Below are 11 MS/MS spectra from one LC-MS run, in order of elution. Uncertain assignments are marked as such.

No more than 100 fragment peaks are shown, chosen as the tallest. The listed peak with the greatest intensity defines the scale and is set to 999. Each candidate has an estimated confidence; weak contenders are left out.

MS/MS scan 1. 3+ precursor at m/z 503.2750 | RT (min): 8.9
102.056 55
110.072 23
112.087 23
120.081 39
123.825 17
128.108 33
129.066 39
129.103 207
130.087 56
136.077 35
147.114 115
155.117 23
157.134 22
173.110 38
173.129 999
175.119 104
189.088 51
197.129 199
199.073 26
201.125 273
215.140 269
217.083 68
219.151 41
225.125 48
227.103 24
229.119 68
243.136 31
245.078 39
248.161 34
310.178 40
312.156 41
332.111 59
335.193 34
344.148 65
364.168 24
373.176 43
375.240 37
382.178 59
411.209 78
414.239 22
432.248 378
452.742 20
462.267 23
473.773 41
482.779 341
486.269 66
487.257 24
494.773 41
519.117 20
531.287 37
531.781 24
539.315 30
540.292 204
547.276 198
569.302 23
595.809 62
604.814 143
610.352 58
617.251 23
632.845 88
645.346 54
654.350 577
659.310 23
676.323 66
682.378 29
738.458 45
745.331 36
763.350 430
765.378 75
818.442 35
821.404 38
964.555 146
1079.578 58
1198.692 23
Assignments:
y_1 +K 147.114
y_2 +Y 310.178
y_5 +AKT 610.352
y_6 +K 738.458
y_8 +PE 964.555
y_8++ 482.779
y_9 +D 1079.578
y_9++ 540.292
y_10++ +E 604.814
y_11++ +V 654.350
b_2 +SI 201.125
y_1-H2O 129.103
y_1-NH3 130.087
y_8-H2O++ 473.773
y_9-H2O++ 531.287
y_9-NH3++ 531.781
y_10-H2O++ 595.809
y_11-H2O++ 645.346
a_2 173.129
internal ED-CO 217.083
internal PE 227.103
internal VE 229.119
internal ED 245.078
internal VED 344.148
immonium E 102.056
immonium Y 136.077
Potential peptides: {"SIVEDPEKAKTYK": 0.99}
Precursor error: +6.8 ppm
Bond coverage: 8 of 12
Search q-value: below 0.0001
Source protein: nitrate reductase (quinone) (DEACI_1355, A0A8S0WF62)
Location: 141-153
Protein's organism: Acididesulfobacillus acetoxydans

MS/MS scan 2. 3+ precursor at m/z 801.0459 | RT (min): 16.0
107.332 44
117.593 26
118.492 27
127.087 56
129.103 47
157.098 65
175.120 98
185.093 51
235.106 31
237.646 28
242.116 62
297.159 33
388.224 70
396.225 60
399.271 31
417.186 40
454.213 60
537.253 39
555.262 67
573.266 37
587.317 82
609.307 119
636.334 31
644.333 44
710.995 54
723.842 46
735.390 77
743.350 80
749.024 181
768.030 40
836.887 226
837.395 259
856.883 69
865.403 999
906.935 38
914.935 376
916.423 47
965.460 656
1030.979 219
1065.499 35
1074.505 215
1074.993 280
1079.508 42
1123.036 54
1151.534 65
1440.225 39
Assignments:
y_1 +R 175.120
y_12++ 609.307
y_14++ +ND 723.842
y_16++ +PE 836.887
y_17++ +G 865.403
y_18++ +V 914.935
y_19++ +T 965.460
y_20++ +M 1030.979
y_21++ +S 1074.505
y_23++ +GP 1151.534
y_23+++ 768.030
b_2 +VG 157.098
y_17-NH3++ 856.883
y_21-H2O++ 1065.499
b_5-H2O 454.213
b_6-H2O 555.262
a_2 129.103
internal PS 185.093
internal GPS 242.116
y_16++ isotope 837.395
Potential peptides: {"VGPSMTVGPENDRLSGSGGQGQDR": 0.90}
Precursor error: +2.9 ppm
Bond coverage: 11 of 23
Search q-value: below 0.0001
Source protein: C-terminal-processing peptidase S41A (DEACI_0225, A0A8S0W684)
Location: 398-421
Protein's organism: Acididesulfobacillus acetoxydans

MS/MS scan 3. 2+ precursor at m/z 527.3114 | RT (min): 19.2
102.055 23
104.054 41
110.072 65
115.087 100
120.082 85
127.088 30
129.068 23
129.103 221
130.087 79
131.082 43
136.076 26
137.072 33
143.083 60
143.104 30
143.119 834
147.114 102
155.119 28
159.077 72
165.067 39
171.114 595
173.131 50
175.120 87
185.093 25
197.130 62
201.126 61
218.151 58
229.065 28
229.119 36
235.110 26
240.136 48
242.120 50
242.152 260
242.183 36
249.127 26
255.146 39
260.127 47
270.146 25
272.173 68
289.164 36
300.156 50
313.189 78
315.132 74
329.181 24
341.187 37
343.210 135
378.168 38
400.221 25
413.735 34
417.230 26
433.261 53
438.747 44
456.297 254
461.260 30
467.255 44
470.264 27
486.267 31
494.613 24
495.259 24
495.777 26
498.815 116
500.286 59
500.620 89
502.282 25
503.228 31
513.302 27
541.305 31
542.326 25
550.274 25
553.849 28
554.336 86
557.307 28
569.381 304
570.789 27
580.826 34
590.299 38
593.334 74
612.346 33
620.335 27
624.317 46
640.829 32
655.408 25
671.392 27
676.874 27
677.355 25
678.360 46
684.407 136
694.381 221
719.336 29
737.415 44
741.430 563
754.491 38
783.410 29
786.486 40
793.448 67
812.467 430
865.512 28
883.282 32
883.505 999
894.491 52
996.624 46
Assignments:
y_1 +R 175.120
y_2 +P 272.173
y_3 +A 343.210
y_4 +L 456.297
y_5 +I 569.381
y_6 +D 684.407
y_7 +G 741.430
y_8 +A 812.467
y_9 +A 883.505
b_2 +AV 171.114
b_3 +A 242.152
b_4 +A 313.189
y_2-NH3 255.146
a_2 143.119
internal AA-CO 115.087
internal AG 129.068
internal AA 143.083
internal DI-CO 201.126
internal DI 229.119
internal AAGD 315.132
Potential peptides: {"AVAAGDILAPR": 0.99}
Precursor error: +9.9 ppm
Bond coverage: 9 of 10
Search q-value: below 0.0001
Source protein: Small ribosomal subunit biogenesis GTPase RsgA (rsgA, A0A8S0X0T0)
Location: 262-272
Protein's organism: Acididesulfobacillus acetoxydans
Apparently also in the isolation window: TGTVTFEVAK (2+), giving y_1 147.114, b_2 159.077, y_2 218.151, b_3 260.127, y_5 593.334, y_6 694.381, y_7 793.448

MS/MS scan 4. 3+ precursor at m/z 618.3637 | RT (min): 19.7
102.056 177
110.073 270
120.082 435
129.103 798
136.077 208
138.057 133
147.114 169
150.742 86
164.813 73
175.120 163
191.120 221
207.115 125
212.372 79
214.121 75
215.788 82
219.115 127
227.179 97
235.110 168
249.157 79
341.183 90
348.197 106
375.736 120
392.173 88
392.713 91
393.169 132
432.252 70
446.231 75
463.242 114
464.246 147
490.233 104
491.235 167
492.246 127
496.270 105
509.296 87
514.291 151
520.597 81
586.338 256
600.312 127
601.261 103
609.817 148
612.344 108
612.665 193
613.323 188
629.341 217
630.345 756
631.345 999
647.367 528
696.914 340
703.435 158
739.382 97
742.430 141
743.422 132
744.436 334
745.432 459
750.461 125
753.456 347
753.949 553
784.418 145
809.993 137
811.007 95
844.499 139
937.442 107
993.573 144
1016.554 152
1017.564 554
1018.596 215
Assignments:
y_1 +R 175.120
y_6 745.432
y_11++ 647.367
y_12++ +V 696.914
y_13++ +L 753.456
y_14++ +I 809.993
b_2 +AY 235.110
b_3 +I 348.197
y_13-H2O++ 744.436
a_2 207.115
immonium E 102.056
immonium Y 136.077
Potential peptides: {"AYILVPTRPPAEKEIR": 0.90}
Precursor error: +6.6 ppm
Bond coverage: 6 of 15
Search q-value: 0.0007
Source protein: Aldolase-type TIM barrel (DEACI_4111, A0A8S0W5L8)
Location: 209-224
Protein's organism: Acididesulfobacillus acetoxydans

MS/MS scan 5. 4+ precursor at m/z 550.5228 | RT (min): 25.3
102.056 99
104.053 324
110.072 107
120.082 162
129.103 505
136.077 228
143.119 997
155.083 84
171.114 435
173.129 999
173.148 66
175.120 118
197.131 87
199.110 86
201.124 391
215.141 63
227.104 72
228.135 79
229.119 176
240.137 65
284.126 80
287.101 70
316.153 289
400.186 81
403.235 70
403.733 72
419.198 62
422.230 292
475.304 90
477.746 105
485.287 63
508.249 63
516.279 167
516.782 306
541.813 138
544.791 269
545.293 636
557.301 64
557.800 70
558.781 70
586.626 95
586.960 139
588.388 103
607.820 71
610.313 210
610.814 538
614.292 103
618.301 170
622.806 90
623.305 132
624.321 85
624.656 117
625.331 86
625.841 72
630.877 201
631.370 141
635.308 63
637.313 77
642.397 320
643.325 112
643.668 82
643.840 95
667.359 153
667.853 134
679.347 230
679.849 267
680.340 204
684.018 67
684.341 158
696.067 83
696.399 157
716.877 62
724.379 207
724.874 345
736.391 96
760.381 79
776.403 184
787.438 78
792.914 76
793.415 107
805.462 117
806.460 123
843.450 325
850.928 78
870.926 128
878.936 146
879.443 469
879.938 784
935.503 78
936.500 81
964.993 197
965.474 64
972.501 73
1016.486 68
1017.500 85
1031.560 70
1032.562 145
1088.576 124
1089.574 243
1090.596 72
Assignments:
y_1 +R 175.120
y_4 +WQE 618.301
y_6 +PK 843.450
y_6++ 422.230
y_7 +E 972.501
y_9++ +EI 607.820
y_10++ +A 643.325
y_11++ +F 716.877
y_12++ +S 760.381
b_10++ 614.292
y_7-H2O++ 477.746
immonium E 102.056
immonium M 104.053
immonium F 120.082
immonium Y 136.077
Potential peptides: {"MQEKYSFAEIEPKWQER": 0.90}
Precursor error: +7.0 ppm
Bond coverage: 8 of 16
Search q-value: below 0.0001
Source protein: Leucine--tRNA ligase (leuS, A0A8S0VVF4)
Location: 1-17
Protein's organism: Acididesulfobacillus acetoxydans
Apparently also in the isolation window: SLDLMGPEYPIKER (3+), giving b_2 201.124, b_3 316.153, y_5 642.397, y_6 805.462, y_8 1031.560, y_9 1088.576

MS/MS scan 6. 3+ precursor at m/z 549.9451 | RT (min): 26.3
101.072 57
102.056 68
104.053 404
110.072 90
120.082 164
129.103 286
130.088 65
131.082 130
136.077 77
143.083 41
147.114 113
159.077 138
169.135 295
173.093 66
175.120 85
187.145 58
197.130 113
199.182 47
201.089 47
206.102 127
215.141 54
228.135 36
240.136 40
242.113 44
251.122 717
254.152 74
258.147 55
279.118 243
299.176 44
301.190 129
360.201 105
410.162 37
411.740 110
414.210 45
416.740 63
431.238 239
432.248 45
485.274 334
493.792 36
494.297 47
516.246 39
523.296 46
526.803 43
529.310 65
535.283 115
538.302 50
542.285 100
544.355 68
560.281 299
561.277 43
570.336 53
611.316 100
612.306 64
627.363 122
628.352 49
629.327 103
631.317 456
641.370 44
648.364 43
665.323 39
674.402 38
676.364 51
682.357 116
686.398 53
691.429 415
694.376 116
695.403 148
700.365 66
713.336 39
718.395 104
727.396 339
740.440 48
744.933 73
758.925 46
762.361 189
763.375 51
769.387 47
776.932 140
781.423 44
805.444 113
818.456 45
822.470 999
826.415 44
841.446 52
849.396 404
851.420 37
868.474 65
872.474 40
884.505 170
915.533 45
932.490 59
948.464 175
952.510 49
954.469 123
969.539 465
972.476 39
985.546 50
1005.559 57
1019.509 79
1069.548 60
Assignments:
y_1 +R 175.120
y_3 +GQ 360.201
y_4 +A 431.238
y_5 +E 560.281
y_6 +A 631.317
y_7 +M 762.361
y_8 +S 849.396
y_9 +V 948.464
y_10 +A 1019.509
b_2 +SA 159.077
b_6 516.246
b_7 +L 629.327
b_8 +A 700.365
y_4-NH3 414.210
b_3-H2O 242.113
b_7-H2O 611.316
b_7-NH3 612.306
b_8-H2O 682.357
b_9-H2O 781.423
a_2 131.082
internal AVS-H2O 240.136
internal AVS 258.147
immonium Q 101.072
immonium E 102.056
immonium M 104.053
Potential peptides: {"SATAANLAVSMAEAGQR": 0.99}
Precursor error: +5.4 ppm
Bond coverage: 11 of 16
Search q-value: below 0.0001
Source protein: non-specific protein-tyrosine kinase (DEACI_2068, A0A8S0X7B2)
Location: 51-67
Protein's organism: Acididesulfobacillus acetoxydans
Apparently also in the isolation window: MFMFRLQK (2+), giving y_1 147.114, b_2 279.118, y_5 691.429, y_6 822.470, b_6 826.415, b_7 954.469, y_7 969.539

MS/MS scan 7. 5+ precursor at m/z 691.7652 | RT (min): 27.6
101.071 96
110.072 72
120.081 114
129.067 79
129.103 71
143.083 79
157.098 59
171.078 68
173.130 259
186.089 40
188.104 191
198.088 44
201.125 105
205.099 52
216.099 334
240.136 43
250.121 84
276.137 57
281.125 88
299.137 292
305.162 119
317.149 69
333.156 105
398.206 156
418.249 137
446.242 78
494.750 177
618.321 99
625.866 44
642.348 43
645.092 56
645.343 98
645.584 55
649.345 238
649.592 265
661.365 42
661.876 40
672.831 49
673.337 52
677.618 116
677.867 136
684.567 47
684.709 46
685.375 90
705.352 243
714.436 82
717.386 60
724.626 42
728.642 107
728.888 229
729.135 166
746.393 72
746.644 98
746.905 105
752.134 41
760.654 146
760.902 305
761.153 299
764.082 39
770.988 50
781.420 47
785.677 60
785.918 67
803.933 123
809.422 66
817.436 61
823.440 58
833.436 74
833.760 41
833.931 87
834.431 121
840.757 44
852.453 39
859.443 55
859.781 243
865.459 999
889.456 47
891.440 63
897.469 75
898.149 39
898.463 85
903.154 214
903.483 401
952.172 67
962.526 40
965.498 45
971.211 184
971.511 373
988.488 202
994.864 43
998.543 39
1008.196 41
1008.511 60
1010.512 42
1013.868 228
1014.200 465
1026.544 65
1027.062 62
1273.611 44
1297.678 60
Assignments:
y_5 618.321
y_6 +S 705.352
y_7 +W 891.440
y_8 +P 988.488
y_8++ 494.750
y_11 +NGN 1273.611
y_12++ +A 672.831
y_19++ 1010.512
y_22+++ +HLR 809.422
y_24++ +PA 1297.678
y_24+++ 865.459
y_25+++ +L 903.154
y_26+++ +F 952.172
y_28+++ +AG 994.864
y_29+++ +G 1013.868
b_2 +NT 216.099
b_3 +T 317.149
b_29+++ 965.498
b_30+++ +E 1008.511
y_1-H2O 129.103
b_2-H2O 198.088
b_3-H2O 299.137
b_4-H2O 398.206
a_2 188.104
internal GAG 186.089
internal AGF 276.137
internal GAGF 333.156
immonium H 110.072
immonium F 120.081
y_12++ isotope 673.337
y_25+++ isotope 903.483
y_29+++ isotope 1014.200
Potential peptides: {"NTTVGAGFLPAHLRPIAGSLHANGNPWSGEREK": 0.99}
Precursor error: +7.0 ppm
Bond coverage: 17 of 32
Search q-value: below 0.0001
Source protein: 4Fe-4S ferredoxin-type, iron-sulphur binding domain protein (DEACI_0458, A0A8S0W6G6)
Location: 99-131
Protein's organism: Acididesulfobacillus acetoxydans

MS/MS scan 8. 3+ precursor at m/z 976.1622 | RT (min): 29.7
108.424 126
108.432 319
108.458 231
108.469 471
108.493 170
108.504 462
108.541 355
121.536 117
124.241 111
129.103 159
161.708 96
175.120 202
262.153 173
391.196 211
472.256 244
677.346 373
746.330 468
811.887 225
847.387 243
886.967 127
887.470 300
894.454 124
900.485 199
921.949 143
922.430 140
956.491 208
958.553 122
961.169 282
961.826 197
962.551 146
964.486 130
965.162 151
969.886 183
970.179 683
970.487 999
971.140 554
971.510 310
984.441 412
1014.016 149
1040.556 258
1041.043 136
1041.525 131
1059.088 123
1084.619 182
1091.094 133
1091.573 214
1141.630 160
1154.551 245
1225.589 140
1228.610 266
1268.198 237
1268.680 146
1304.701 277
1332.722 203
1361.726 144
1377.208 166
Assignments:
y_1 +R 175.120
y_3 +SE 391.196
y_6 +PEE 746.330
y_7 +T 847.387
y_8 +H 984.441
y_10 +GI 1154.551
y_11 +A 1225.589
y_12++ +K 677.346
y_15++ +GPD 811.887
y_17++ +GY 921.949
y_19++ +AL 1014.016
b_4 472.256
b_8 900.485
b_9 +A 971.510
b_10 +L 1084.619
b_11 +G 1141.630
b_12 +Y 1304.701
b_13 +G 1361.726
b_17++ 886.967
b_20++ +GIH 1040.556
b_21++ +T 1091.094
parent-NH3+++ 970.487
Potential peptides: {"SRLDSVIEALGYGPDKAGIHTPEESER": 0.99}
Precursor error: +6.1 ppm
Bond coverage: 15 of 26
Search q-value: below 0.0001
Source protein: DUF2089 domain-containing protein (DEACI_0704, A0A8S0Y1X3)
Location: 76-102
Protein's organism: Acididesulfobacillus acetoxydans

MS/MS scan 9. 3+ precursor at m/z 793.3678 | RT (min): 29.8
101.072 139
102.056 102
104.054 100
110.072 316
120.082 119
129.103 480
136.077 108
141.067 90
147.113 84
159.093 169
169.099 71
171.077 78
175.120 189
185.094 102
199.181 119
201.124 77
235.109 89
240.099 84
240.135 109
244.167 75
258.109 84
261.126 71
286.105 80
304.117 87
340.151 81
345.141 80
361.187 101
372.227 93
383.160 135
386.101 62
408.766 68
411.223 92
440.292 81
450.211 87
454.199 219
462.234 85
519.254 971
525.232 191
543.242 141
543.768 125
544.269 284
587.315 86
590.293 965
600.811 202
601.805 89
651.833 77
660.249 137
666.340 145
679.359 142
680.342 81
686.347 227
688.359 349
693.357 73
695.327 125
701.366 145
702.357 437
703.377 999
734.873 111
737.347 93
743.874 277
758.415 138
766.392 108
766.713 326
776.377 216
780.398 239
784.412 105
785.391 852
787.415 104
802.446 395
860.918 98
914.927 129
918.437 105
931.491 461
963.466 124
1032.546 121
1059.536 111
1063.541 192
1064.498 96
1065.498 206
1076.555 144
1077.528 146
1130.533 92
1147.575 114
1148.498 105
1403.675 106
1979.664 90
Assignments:
y_1 +R 175.120
y_3 +GE 361.187
y_4 +T 462.234
y_5 +G 519.254
y_6 +A 590.293
y_7 +L 703.377
y_8 +V 802.446
y_9 +E 931.491
y_10 +Q 1059.536
y_17++ 918.437
b_3 +ESS 304.117
b_6 +PAA 543.242
y_7-NH3 686.347
b_3-H2O 286.105
b_4-H2O 383.160
b_5-H2O 454.199
b_6-H2O 525.232
a_1 102.056
internal PAA 240.135
internal ESQ 345.141
immonium Q 101.072
immonium W 159.093
Potential peptides: {"ESSPAASTWADESQEVLAGTGER": 0.99}
Precursor error: +6.1 ppm
Bond coverage: 11 of 22
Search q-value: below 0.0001
Source protein: Uncharacterized protein (DEACI_1926, A0A8S0WFQ9)
Location: 96-118
Protein's organism: Acididesulfobacillus acetoxydans

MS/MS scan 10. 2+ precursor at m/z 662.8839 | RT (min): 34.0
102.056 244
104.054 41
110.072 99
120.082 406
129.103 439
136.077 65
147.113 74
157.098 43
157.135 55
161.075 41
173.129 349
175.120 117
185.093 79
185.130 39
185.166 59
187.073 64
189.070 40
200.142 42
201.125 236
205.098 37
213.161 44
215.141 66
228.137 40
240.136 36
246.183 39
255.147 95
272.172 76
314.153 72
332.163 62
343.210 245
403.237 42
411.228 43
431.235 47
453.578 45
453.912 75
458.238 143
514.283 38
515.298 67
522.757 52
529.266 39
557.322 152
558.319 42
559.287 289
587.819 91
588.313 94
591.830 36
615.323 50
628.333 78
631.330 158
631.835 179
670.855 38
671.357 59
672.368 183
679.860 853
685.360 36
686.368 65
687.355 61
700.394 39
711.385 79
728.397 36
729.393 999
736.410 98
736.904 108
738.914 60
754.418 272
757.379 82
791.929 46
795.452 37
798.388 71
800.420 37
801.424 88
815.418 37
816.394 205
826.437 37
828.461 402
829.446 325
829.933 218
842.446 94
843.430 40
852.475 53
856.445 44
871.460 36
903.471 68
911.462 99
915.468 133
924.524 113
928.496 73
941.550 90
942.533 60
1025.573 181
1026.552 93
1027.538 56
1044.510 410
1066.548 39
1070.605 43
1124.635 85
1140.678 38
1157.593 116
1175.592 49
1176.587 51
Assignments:
y_1 +K 147.113
y_3 +TY 411.228
y_6 +PFV 754.418
y_8 +GL 924.524
y_9 +T 1025.573
y_10 +V 1124.635
b_2 +SI 201.125
y_1-H2O 129.103
y_6-H2O 736.410
a_2 173.129
immonium F 120.082
immonium Y 136.077
Potential peptides: {"SIVTGLPFVTYK": 0.99}
Precursor error: +7.1 ppm
Bond coverage: 6 of 11
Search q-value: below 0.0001
Source protein: Riboflavin biosynthesis protein RibD (DEACI_2503, A0A8S0WPC9)
Location: 149-160
Protein's organism: Acididesulfobacillus acetoxydans
Apparently also in the isolation window: AKTQGELNFGELPSFVLEEPRER (4+), giving y_1 175.120, b_2 200.142, y_4 557.322, b_7 728.397, b_8 842.446, y_7 928.496

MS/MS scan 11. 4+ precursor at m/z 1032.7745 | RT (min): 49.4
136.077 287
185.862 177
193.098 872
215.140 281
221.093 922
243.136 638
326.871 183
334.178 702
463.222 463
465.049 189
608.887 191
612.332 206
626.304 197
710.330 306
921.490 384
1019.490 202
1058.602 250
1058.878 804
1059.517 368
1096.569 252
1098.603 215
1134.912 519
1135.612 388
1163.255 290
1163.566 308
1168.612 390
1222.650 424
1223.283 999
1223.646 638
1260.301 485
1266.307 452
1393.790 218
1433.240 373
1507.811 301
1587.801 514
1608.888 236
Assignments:
y_8 921.490
y_10 +TI 1135.612
y_11 +S 1222.650
y_14 +DGL 1507.811
b_2 +GY 221.093
b_3 +L 334.178
b_4 +E 463.222
a_2 193.098
immonium Y 136.077
y_11 isotope 1223.646
Potential peptides: {"GYLEYTDLPLVSHDFNGNQASSIVDGLSTIMLGDKMVK": 0.60}

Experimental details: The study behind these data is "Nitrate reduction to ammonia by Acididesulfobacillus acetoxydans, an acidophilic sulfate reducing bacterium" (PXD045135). The sample was sourced from Acididesulfobacillus acetoxydans. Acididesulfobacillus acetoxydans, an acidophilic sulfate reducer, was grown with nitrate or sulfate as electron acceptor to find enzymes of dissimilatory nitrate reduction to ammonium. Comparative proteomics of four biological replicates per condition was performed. Conditions of this sample: strain: DSM 29876; material: cells; medium: anoxic basal medium with glycerol and yeast extract; time: mid-exponential phase; treatment: sulfate as electron acceptor (20 mM sulfate). The sample was digested using trypsin. Mass spectrometer Orbitrap Exploris 480, fragmentation HCD.